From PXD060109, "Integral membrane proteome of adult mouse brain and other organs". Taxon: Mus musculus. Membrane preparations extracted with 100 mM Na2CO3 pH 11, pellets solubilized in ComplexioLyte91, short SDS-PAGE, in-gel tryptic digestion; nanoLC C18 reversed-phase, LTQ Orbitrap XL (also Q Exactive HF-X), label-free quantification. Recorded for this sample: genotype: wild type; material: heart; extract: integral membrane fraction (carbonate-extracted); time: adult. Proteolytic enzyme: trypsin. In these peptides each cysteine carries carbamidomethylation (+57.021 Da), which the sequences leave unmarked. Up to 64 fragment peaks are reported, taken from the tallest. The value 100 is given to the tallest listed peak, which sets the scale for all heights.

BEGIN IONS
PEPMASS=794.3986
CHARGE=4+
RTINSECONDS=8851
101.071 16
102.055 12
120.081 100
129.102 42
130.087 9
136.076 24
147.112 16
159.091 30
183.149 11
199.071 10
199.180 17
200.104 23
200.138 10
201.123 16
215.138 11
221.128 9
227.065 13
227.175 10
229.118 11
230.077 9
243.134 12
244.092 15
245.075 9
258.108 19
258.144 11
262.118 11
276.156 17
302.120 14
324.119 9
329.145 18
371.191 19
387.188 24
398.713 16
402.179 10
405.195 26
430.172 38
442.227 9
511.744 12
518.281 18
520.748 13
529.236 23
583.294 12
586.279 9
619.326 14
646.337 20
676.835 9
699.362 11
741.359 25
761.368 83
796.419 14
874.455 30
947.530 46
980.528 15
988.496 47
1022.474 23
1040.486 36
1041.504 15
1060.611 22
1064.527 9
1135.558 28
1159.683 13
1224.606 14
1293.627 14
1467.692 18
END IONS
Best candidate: EDPLKDLNDLAQELISSGTFNIDQIEEK
Estimated probability: 0.99
Mods: none
Chemical formula: C137H220N34O52
Intensity explained: 70%
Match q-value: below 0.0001
From protein: Spectrin alpha chain, erythrocytic 1 (Spta1, P08032)
Location: 1658-1685
Fragment matches:
147.112	y1
276.156	y2
405.195	y3
518.281	y4
646.337	y5
761.368	y6
874.455	y7
988.496	y8
1135.558	y9
1293.627	y11
1467.692	y13
245.075	b2
1040.486	b9
520.748	b9(2+)
1224.606	b11
676.835	b12(2+)
741.359	b13(2+)
129.102	y1-18
130.087	y1-17
258.144	y2-18
387.188	y3-18
227.065	b2-18
324.119	b3-18
1022.474	b9-18
511.744	b9-18(2+)
102.055	a1
199.180	internal LI-28
200.104	internal AQ
201.123	internal IS
215.138	internal EL-28
227.175	internal LI
229.118	internal DL
230.077	internal ND
243.134	internal EL
244.092	internal DQ
258.108	internal QE
262.118	internal FN
329.145	internal AQE
371.191	internal QEL
442.227	internal LAQE
101.071	imm. Q
120.081	imm. F